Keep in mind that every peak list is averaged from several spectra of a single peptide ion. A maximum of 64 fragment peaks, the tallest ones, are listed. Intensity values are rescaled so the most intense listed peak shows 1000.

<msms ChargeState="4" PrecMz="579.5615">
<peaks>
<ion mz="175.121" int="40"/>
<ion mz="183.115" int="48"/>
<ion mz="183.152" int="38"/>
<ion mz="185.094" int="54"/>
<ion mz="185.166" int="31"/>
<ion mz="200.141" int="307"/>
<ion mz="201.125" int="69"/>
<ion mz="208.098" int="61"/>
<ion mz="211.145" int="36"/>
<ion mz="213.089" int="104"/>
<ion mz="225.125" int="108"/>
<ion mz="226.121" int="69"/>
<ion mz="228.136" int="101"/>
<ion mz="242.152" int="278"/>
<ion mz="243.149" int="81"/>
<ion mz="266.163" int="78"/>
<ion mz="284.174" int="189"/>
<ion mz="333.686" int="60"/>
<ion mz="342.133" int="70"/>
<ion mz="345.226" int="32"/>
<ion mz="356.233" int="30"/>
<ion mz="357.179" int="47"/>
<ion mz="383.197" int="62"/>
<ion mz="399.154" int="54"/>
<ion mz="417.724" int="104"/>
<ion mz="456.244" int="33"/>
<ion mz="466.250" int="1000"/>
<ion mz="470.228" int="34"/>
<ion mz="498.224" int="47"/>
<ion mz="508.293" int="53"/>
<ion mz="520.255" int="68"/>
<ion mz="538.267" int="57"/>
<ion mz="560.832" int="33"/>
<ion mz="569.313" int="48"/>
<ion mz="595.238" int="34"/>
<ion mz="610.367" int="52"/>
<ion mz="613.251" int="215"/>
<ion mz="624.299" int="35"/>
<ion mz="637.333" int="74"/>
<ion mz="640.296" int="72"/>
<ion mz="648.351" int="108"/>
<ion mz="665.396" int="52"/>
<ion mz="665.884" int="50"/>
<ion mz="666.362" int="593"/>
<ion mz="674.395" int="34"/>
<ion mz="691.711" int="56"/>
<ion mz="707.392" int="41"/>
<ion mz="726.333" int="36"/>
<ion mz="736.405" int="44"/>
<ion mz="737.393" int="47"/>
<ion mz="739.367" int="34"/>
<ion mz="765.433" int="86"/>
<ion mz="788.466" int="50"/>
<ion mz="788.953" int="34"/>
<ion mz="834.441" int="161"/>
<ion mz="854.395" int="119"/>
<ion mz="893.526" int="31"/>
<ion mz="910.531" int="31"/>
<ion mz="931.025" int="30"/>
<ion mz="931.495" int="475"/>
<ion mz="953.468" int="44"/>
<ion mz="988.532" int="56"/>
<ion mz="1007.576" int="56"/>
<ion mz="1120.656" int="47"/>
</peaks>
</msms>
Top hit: LQPDEGVDIQ[Deamidated]VLNKVPGLDHK (almost certain)
Mods: deamidation on Q10 | Calculated mass: 2314.2169 Da | Explained intensity: 42% | Bond coverage: 12 of 20 | Taxon: Escherichia coli | Residues whose order the peaks leave open: L1-Q2, P3-G6, I9-Q10, G17-D19, H20-K21
Fragment ions:
- 666.362: y6
- 242.152: b2
- 613.251: internal PDEGVD
- 284.174: y2
- 854.395: b8
- 648.351: y6-H2O
- 225.125: b2-NH3
- 765.433: y7
- 266.163: y2-H2O
- 640.296: b6
- 342.133: internal PDE
- 520.255: internal PGLDH
- 383.197: internal PGLD
- 333.686: y6++
- 1007.576: y9
- 399.154: internal PDEG
- 610.367: y11++
- 665.884: y12-H2O++
- 569.313: y5
- 498.224: internal PDEGV
- 1120.656: y10
- 739.367: b7
- 788.953: y14++
- 456.244: internal Q[Deamidated]VLN
- 560.832: y10++
- 893.526: y8
- 356.233: internal LNK

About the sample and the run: This sample is of Escherichia coli origin. Fragmentation was carried out by HCD.